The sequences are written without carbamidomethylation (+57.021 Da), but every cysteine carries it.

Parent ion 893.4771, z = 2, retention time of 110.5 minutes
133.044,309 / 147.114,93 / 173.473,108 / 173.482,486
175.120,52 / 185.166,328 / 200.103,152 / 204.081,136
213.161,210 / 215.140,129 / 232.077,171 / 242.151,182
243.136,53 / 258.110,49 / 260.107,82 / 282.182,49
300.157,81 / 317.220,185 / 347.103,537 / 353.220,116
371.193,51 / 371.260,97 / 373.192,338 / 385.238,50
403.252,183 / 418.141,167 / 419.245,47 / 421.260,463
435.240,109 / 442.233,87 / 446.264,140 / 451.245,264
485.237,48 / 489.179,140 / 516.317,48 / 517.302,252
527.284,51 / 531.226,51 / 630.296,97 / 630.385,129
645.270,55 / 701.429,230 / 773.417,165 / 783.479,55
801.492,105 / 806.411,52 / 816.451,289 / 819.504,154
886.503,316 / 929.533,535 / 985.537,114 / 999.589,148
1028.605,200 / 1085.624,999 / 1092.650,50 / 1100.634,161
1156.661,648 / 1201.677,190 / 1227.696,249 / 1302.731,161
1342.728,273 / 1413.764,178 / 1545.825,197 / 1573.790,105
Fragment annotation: y1 (147.114); y3 (317.220); y4 (446.264); y5 (517.302); y6 (630.385); y7 (701.429); y8 (816.451); y9 (929.533); y10 (1028.605); y11 (1085.624); y12 (1156.661); y13 (1227.696); y14 (1342.728); y15 (1413.764); y16 (1573.790); b2 (213.161); b3 (373.192); b6 (630.296); a2 (185.166); internal-AAG (200.103); internal-CA-CO (204.081); internal-CA (232.077); internal-ADA (258.110); internal-VC (260.107); internal-IDA (300.157); internal-CAD (347.103); internal-DALA (371.193); internal-CADA (418.141); imm. C(cam) (133.044)
Best match: LVCADAAGVIDALAEGLK
How sure: 99%
Molecular formula: C77H132N20O26S
Theoretical neutral mass: 1784.9342 Da
Precursor mass error: +3.0 ppm
Cleavages seen: 15 of 17
Protein match: Amphi-Trp domain-containing protein (DVU_3217, Q726D6)
Protein's organism: Nitratidesulfovibrio vulgaris
Likely co-fragmented peptide: IQNETTTLLQEILDR [z=2] - y1 (175.120); b2 (242.151); b4 (485.237); y4 (516.317); y6 (773.417); y7 (886.503); y8 (999.589); y9 (1100.634); y10 (1201.677); y11 (1302.731); y13 (1545.825)

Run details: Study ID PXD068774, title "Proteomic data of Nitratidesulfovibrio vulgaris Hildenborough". The sample was sourced from Nitratidesulfovibrio vulgaris str. Hildenborough. The sample: strain: Hildenborough DSM 644; material: whole cell pellet; treatment: no sulfamethoxazole; dose: 0 µM; medium: hydrogen, acetate, sulfate; time: day 31, late stationary phase; extract: tryptic digest of crude extract. Cleavage enzyme: trypsin. For these measurements the instrument was Orbitrap Fusion and fragmentation was done by HCD.